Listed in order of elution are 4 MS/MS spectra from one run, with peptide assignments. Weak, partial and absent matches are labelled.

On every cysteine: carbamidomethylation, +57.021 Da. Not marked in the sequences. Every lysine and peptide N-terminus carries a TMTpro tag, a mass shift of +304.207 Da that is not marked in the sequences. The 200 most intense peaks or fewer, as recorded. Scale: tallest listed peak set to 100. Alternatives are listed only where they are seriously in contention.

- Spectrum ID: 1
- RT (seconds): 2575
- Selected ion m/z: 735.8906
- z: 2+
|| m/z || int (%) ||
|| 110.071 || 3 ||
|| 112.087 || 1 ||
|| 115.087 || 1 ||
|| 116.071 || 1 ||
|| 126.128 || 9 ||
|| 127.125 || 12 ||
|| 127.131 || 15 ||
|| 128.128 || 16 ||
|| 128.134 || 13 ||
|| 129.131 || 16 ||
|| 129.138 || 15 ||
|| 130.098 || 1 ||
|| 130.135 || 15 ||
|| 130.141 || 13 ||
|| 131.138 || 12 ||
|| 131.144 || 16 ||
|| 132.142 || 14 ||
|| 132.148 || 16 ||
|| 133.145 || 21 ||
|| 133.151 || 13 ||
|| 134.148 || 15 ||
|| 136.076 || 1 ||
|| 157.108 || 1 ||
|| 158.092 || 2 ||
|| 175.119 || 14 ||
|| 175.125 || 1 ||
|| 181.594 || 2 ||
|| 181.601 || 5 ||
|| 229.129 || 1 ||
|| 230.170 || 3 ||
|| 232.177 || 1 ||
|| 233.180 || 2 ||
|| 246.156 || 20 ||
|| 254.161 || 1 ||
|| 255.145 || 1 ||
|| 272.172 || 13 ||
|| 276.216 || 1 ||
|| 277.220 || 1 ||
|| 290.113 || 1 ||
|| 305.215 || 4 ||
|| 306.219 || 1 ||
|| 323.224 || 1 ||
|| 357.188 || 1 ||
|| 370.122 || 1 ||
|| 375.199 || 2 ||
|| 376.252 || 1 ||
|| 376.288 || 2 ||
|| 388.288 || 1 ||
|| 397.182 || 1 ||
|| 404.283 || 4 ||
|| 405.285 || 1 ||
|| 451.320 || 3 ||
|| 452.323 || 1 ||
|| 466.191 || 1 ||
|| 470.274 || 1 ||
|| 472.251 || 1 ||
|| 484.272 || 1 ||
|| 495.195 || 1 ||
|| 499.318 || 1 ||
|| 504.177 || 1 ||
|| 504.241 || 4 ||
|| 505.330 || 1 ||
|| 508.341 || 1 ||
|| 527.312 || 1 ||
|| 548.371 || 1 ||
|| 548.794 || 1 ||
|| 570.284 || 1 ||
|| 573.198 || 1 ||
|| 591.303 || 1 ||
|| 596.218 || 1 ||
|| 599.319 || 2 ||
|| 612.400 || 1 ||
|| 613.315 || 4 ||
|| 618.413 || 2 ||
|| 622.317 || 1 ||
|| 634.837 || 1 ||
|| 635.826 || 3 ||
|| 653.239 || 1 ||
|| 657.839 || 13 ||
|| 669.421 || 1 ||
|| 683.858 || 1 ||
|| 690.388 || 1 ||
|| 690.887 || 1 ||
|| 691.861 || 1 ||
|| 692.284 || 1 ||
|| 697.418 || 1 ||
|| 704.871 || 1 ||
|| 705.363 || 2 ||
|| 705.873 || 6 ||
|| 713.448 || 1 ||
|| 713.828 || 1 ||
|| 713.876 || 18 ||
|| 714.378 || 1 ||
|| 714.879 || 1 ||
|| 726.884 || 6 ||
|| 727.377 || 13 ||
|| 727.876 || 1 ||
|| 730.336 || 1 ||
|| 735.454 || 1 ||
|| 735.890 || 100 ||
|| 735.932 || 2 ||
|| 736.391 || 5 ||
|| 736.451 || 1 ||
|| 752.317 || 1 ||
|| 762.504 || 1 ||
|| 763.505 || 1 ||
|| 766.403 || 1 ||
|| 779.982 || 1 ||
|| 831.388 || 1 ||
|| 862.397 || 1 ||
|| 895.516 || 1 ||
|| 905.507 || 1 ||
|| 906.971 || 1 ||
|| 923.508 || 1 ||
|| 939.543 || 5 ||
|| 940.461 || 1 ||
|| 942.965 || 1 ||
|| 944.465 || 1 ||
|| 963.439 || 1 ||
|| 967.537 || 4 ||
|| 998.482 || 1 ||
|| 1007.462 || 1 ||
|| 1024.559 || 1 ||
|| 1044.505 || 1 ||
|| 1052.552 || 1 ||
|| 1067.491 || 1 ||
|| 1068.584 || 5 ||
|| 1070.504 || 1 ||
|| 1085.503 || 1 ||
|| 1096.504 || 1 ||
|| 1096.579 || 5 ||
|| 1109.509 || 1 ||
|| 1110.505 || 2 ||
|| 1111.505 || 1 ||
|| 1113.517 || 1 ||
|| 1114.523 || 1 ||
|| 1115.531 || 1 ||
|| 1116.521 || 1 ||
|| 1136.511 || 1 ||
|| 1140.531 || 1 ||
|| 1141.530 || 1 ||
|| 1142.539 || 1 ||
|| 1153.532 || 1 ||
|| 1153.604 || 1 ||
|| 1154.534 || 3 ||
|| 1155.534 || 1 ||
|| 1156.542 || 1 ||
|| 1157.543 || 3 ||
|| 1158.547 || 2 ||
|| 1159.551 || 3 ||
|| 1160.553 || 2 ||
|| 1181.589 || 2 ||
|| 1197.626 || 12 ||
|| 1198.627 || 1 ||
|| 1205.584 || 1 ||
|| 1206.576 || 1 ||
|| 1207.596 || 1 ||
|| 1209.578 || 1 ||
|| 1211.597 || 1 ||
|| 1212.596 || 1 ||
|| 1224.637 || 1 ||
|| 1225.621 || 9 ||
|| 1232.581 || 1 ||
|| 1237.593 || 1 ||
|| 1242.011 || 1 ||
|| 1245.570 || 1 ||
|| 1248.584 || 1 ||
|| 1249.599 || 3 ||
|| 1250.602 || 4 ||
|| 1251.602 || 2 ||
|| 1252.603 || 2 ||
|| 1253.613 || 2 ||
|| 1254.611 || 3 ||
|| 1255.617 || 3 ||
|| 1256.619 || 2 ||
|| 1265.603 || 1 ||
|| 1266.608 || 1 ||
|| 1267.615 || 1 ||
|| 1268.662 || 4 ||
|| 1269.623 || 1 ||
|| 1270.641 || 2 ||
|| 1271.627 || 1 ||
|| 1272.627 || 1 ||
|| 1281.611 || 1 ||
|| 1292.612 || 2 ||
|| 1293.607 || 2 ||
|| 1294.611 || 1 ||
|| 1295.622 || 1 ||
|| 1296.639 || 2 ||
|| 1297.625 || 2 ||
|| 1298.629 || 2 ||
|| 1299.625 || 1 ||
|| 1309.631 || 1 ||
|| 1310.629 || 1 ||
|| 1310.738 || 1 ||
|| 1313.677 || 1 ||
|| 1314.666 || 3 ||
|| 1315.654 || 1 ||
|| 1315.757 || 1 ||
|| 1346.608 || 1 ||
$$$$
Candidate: VTLTPEEEAR plus a sodium ion in place of a proton (+21.982 Da), site not determined (prob. 90%)
Identified fragments:
175.119 → y(1)
246.156 → y(2)
375.199 → y(3)
504.241 → y(4)
752.317 → y(6)
1067.491 → y(9)
404.283 → b(1)
505.330 → b(2)
618.413 → b(3)
967.537 → b(6)
1096.579 → b(7)
1225.621 → b(8)
157.108 → y(1)-18
158.092 → y(1)-17
229.129 → y(2)-17
357.188 → y(3)-18
376.288 → a(1)
939.543 → a(6)
1068.584 → a(7)
1197.626 → a(8)
726.884 → parent-18^2+
727.377 → parent-17^2+
735.890 → parent^2+
112.087 → imm R-17
305.215 → intact tag
126.128 → reporter
127.125 → reporter
127.131 → reporter
128.128 → reporter
128.134 → reporter
129.131 → reporter
129.138 → reporter
130.135 → reporter
130.141 → reporter
131.138 → reporter
131.144 → reporter
132.142 → reporter
132.148 → reporter
133.145 → reporter
133.151 → reporter
134.148 → reporter
306.219 → intact tag M+1
405.285 → b(1) M+1
727.876 → parent-17^2+ M+1
736.391 → parent^2+ M+1
1198.627 → a(8) M+1

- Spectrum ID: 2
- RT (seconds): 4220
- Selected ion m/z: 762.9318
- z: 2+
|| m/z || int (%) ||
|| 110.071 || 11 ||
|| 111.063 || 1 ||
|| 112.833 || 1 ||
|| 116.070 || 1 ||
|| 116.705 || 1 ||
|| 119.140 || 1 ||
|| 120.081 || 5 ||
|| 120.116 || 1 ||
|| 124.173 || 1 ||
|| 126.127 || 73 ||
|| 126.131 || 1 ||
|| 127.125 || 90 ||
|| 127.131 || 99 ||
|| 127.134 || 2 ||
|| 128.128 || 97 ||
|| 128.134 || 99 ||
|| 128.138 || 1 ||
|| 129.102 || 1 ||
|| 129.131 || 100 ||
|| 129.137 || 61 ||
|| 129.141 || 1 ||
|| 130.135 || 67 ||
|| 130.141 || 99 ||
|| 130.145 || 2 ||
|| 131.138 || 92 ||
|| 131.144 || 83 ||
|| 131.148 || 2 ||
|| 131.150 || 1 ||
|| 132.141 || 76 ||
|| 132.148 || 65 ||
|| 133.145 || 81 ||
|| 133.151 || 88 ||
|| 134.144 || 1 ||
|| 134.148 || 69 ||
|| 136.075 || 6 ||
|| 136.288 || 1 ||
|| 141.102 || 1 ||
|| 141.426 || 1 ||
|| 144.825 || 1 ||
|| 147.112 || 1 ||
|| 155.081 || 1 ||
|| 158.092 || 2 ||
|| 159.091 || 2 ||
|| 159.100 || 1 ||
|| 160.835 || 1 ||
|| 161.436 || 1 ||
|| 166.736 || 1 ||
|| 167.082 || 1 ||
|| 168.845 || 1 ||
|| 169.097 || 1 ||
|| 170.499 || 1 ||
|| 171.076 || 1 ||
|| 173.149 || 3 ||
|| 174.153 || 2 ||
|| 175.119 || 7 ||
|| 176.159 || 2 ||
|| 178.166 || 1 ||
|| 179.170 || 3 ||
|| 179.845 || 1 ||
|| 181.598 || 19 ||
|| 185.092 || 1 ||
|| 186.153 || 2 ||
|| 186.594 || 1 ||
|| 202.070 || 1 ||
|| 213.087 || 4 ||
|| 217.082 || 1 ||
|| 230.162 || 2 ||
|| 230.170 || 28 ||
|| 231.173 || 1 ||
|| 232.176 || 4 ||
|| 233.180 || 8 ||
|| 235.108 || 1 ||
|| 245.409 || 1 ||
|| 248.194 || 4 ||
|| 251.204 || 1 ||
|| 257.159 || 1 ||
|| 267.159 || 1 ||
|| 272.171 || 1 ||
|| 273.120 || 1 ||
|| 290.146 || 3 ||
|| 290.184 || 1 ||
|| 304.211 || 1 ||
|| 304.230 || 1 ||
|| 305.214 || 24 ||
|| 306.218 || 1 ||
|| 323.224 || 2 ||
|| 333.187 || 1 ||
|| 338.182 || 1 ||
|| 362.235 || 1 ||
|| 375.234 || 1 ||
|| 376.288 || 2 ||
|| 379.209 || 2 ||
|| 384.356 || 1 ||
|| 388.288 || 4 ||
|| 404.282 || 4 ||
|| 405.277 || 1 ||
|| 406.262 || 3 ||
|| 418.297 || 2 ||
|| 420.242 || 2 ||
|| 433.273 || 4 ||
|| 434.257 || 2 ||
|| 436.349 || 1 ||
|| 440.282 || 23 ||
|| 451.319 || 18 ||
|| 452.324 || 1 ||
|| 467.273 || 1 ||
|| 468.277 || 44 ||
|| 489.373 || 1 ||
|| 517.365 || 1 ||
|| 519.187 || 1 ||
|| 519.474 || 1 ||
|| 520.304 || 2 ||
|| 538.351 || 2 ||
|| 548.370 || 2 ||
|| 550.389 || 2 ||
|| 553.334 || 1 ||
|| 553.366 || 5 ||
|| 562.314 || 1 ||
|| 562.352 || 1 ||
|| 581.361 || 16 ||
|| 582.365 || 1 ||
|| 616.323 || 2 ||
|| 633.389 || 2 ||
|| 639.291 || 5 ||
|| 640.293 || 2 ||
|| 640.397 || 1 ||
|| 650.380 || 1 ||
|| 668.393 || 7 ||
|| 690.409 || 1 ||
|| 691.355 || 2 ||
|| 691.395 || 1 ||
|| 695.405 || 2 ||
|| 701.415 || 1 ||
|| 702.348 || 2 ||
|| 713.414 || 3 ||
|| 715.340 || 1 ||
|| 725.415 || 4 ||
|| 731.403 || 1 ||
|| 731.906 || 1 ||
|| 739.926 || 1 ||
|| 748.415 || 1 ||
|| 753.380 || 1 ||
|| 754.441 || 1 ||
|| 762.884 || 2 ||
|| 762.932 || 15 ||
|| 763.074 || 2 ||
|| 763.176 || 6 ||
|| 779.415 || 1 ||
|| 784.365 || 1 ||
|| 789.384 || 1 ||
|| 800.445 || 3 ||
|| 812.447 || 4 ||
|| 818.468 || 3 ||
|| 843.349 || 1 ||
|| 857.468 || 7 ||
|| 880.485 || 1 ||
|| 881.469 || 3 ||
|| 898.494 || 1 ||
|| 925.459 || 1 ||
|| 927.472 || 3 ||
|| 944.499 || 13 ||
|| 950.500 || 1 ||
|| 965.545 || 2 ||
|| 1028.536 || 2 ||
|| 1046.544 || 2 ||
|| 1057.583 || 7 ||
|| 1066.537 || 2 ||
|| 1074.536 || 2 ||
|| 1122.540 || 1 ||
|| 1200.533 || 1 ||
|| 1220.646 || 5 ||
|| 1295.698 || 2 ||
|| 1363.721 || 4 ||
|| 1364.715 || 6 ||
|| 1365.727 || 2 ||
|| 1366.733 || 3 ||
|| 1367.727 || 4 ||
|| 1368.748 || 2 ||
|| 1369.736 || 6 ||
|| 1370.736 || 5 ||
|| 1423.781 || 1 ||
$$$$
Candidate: YISGSS[Formyl]FK (prob. 80%)
Identified fragments:
451.319 → y(1)
713.414 → y(3)
800.445 → y(4)
857.468 → y(5)
944.499 → y(6)
1057.583 → y(7)
468.277 → b(1)
581.361 → b(2)
668.393 → b(3)
725.415 → b(4)
812.447 → b(5)
927.472 → b(6)
1074.536 → b(7)
695.405 → y(3)-18
650.380 → b(3)-18
440.282 → a(1)
553.366 → a(2)
640.397 → a(3)
1046.544 → a(7)
762.932 → parent^2+
120.081 → imm F
136.075 → imm Y
305.214 → intact tag
126.127 → reporter
126.131 → reporter
127.125 → reporter
127.131 → reporter
127.134 → reporter
128.128 → reporter
128.134 → reporter
128.138 → reporter
129.131 → reporter
129.137 → reporter
129.141 → reporter
130.135 → reporter
130.141 → reporter
130.145 → reporter
131.138 → reporter
131.144 → reporter
131.148 → reporter
131.150 → reporter
132.141 → reporter
132.148 → reporter
133.145 → reporter
133.151 → reporter
134.144 → reporter
134.148 → reporter
306.218 → intact tag M+1
452.324 → y(1) M+1
582.365 → b(2) M+1

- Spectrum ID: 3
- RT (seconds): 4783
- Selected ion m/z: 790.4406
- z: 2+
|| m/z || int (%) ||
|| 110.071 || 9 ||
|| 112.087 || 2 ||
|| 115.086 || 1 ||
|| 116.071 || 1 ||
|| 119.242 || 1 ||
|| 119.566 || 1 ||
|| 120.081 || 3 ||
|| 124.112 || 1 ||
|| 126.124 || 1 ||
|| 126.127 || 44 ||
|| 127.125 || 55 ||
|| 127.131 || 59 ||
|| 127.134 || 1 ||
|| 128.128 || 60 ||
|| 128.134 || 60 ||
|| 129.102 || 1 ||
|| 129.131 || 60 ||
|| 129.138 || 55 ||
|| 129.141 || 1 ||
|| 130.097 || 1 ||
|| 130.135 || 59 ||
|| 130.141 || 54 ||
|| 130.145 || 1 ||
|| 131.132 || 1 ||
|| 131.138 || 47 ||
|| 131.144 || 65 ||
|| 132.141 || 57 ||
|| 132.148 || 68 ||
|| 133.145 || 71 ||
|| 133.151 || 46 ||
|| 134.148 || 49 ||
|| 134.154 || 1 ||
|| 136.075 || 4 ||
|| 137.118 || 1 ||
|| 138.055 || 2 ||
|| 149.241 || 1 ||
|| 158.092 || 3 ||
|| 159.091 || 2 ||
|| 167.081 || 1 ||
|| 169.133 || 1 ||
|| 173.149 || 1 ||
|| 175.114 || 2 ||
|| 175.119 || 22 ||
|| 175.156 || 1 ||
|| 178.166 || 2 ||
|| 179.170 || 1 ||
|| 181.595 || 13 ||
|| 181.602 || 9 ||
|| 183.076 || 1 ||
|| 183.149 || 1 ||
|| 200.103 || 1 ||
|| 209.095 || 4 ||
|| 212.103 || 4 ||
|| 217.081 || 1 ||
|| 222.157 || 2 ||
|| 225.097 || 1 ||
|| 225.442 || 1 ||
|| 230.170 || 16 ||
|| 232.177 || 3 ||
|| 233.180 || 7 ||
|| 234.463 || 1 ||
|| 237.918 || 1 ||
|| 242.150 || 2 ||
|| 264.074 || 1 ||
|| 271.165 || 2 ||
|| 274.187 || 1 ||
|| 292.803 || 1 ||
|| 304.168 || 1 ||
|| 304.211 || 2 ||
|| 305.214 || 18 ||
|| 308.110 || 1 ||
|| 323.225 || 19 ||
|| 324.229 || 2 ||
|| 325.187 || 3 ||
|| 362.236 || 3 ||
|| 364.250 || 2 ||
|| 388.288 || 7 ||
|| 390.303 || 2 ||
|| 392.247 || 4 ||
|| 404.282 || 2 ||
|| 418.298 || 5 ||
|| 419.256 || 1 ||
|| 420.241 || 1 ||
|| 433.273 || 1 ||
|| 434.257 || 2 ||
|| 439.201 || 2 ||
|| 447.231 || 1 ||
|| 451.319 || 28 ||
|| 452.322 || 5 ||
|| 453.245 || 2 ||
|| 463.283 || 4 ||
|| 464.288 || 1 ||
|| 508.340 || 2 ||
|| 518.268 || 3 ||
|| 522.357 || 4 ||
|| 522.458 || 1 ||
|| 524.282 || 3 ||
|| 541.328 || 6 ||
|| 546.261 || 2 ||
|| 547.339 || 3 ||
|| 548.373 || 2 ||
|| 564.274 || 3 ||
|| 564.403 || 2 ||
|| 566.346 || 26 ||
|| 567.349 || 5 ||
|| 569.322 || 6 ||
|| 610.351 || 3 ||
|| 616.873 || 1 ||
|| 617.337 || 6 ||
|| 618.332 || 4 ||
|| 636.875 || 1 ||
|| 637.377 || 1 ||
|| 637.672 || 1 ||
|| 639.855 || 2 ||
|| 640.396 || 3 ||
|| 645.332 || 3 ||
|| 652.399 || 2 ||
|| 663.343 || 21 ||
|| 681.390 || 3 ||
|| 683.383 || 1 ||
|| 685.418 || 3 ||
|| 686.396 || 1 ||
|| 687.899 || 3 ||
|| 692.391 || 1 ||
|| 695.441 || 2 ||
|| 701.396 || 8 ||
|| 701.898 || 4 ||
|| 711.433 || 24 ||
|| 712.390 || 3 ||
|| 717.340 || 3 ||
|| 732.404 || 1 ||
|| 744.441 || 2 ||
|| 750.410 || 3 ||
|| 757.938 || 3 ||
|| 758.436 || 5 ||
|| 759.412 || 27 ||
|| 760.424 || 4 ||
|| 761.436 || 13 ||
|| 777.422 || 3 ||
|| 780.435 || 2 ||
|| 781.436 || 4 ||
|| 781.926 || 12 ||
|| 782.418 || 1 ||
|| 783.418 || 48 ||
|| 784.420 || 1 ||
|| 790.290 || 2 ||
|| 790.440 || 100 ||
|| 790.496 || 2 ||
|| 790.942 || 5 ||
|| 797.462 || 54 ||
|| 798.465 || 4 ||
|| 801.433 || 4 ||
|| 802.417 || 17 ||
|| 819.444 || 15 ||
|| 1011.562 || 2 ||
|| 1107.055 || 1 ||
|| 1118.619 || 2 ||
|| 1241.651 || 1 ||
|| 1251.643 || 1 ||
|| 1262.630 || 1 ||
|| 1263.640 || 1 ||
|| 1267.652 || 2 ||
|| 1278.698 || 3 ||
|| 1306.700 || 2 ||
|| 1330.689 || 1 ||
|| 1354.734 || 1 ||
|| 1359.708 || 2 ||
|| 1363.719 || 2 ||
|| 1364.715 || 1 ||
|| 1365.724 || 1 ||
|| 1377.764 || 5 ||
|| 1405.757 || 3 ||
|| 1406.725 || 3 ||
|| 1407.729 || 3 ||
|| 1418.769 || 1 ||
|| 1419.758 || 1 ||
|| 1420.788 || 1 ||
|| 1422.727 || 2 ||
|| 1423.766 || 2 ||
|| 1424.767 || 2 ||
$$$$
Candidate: LEVDPNIQAVR with a sodium ion in place of a proton (+21.982 Da); the site is not settled (prob. 90%)
Identified fragments:
175.119 → y(1)
274.187 → y(2)
797.462 → y(7)
1011.562 → y(9)
418.298 → b(1)
569.322 → b(2)
783.418 → b(4)
1306.700 → b(9)
1405.757 → b(10)
158.092 → y(1)-17
683.383 → y(6)-17
780.435 → y(7)-17
390.303 → a(1)
541.328 → a(2)
640.396 → a(3)
1278.698 → a(9)
1377.764 → a(10)
781.436 → parent-18^2+
781.926 → parent-17^2+
790.440 → parent^2+
325.187 → PNI internal
453.245 → PNIQ internal
524.282 → PNIQA internal
112.087 → imm R-17
305.214 → intact tag
126.124 → reporter
126.127 → reporter
127.125 → reporter
127.131 → reporter
127.134 → reporter
128.128 → reporter
128.134 → reporter
129.131 → reporter
129.138 → reporter
129.141 → reporter
130.135 → reporter
130.141 → reporter
130.145 → reporter
131.132 → reporter
131.138 → reporter
131.144 → reporter
132.141 → reporter
132.148 → reporter
133.145 → reporter
133.151 → reporter
134.148 → reporter
134.154 → reporter
784.420 → b(4) M+1
790.942 → parent^2+ M+1
798.465 → y(7) M+1

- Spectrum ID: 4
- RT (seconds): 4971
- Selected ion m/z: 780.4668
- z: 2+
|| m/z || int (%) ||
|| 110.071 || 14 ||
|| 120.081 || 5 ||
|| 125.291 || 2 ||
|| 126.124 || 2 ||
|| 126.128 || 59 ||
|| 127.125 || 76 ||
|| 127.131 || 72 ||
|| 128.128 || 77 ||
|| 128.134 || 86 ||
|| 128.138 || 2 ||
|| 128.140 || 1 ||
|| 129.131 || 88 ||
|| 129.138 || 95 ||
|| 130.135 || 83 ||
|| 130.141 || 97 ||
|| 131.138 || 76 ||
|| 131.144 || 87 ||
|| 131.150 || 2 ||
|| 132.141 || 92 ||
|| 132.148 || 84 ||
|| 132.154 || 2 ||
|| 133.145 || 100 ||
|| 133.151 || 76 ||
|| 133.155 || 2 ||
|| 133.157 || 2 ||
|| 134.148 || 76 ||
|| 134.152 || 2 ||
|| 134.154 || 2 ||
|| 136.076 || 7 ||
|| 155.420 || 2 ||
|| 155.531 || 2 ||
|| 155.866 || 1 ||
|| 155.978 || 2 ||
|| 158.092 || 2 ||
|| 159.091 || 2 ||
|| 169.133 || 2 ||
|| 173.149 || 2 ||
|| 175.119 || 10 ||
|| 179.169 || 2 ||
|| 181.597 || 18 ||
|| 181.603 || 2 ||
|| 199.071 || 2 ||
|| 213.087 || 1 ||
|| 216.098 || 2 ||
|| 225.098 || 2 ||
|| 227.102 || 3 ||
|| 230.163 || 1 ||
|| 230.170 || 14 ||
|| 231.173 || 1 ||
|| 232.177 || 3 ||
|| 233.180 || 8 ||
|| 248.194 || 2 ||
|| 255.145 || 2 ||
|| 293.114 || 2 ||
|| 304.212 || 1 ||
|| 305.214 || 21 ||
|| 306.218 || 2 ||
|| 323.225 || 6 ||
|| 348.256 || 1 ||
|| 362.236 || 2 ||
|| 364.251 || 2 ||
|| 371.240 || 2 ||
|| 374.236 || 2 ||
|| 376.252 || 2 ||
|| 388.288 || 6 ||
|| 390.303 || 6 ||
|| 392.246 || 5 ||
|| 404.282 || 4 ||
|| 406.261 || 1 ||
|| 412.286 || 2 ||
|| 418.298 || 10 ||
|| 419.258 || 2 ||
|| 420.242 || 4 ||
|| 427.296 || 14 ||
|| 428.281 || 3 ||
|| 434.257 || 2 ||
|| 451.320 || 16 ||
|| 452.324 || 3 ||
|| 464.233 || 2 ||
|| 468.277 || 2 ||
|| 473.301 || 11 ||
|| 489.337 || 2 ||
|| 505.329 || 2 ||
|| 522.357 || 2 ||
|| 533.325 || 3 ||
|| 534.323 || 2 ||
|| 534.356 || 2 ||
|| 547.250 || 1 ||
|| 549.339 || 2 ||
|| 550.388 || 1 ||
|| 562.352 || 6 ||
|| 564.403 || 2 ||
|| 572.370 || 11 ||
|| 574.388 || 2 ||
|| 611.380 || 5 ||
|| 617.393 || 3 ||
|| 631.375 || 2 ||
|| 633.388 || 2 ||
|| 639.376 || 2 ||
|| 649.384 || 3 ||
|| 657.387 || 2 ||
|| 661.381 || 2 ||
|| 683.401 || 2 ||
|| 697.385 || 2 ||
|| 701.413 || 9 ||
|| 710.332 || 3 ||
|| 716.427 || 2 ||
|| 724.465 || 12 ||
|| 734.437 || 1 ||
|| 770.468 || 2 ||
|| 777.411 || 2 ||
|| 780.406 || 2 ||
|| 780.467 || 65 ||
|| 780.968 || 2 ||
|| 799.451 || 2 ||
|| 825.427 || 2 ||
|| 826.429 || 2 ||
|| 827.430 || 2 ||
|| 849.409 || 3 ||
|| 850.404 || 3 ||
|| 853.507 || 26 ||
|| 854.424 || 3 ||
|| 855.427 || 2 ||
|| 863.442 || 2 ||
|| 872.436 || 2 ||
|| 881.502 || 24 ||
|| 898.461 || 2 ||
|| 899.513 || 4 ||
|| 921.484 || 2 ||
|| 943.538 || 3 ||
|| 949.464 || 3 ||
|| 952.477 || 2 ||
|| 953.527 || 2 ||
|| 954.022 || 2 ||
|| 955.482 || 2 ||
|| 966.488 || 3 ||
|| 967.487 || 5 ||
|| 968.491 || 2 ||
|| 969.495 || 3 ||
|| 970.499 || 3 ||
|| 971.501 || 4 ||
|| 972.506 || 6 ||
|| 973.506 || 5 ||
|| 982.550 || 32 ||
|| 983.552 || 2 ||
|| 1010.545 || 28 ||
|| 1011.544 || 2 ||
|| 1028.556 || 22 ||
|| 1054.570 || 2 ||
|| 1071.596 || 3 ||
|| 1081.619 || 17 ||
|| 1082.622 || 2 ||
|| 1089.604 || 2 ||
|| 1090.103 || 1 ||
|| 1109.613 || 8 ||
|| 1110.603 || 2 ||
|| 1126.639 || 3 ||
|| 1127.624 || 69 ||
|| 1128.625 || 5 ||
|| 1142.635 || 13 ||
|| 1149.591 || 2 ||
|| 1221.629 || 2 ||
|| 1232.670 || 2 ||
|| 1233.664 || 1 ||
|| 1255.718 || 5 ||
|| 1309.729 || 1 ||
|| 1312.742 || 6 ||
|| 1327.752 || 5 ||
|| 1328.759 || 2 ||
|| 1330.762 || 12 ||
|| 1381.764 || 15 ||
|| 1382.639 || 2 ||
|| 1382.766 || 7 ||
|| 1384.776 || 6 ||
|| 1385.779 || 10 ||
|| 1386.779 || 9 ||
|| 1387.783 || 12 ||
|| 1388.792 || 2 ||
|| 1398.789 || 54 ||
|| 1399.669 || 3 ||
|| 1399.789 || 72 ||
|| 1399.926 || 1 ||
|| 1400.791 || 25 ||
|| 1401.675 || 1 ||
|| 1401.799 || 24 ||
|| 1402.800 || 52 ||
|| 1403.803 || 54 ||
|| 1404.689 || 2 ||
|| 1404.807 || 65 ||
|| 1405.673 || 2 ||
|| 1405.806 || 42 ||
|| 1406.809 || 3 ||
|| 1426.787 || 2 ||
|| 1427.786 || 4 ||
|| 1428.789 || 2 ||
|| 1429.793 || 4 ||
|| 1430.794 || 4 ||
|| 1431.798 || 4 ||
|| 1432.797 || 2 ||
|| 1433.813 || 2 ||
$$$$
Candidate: IAQLEEVK plus a sodium ion in place of a proton (+21.982 Da), site not determined (prob. 40%)
Identified fragments:
451.320 → y(1)
550.388 → y(2)
943.538 → y(5)
1071.596 → y(6)
1142.635 → y(7)
418.298 → b(1)
489.337 → b(2)
617.393 → b(3)
881.502 → b(5)
1010.545 → b(6)
1109.613 → b(7)
1054.570 → y(6)-17
390.303 → a(1)
853.507 → a(5)
982.550 → a(6)
1081.619 → a(7)
780.467 → parent^2+
305.214 → intact tag
126.124 → reporter
126.128 → reporter
127.125 → reporter
127.131 → reporter
128.128 → reporter
128.134 → reporter
128.138 → reporter
128.140 → reporter
129.131 → reporter
129.138 → reporter
130.135 → reporter
130.141 → reporter
131.138 → reporter
131.144 → reporter
131.150 → reporter
132.141 → reporter
132.148 → reporter
132.154 → reporter
133.145 → reporter
133.151 → reporter
133.155 → reporter
133.157 → reporter
134.148 → reporter
134.152 → reporter
134.154 → reporter
306.218 → intact tag M+1
452.324 → y(1) M+1
780.968 → parent^2+ M+1
983.552 → a(6) M+1
1011.544 → b(6) M+1
1082.622 → a(7) M+1

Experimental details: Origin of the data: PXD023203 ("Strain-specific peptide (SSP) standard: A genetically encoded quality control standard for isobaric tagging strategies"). The sample was taken from Mus musculus. A TMTpro 16-plex reference sample built from liver proteomes of eight genetically divergent mouse strains serves as a standard to measure reporter-ion interference, using peptides carrying strain-specific missense variants. The same mixed standard was injected in triplicate with three acquisition methods (high-resolution MS2, SPS-MS3, real-time-search MS3), each with and without FAIMS ion mobility. Experimental condition: material: liver; mixed channels: liver from 8 mouse strains (129S1/SvImJ, A/J, C57BL/6J, CAST/EiJ, NOD/ShiLtJ, NZO/HlLtJ, PWK/PhJ, WSB/EiJ). Cleavage enzyme: trypsin. Run on Orbitrap Eclipse, fragmented with HCD.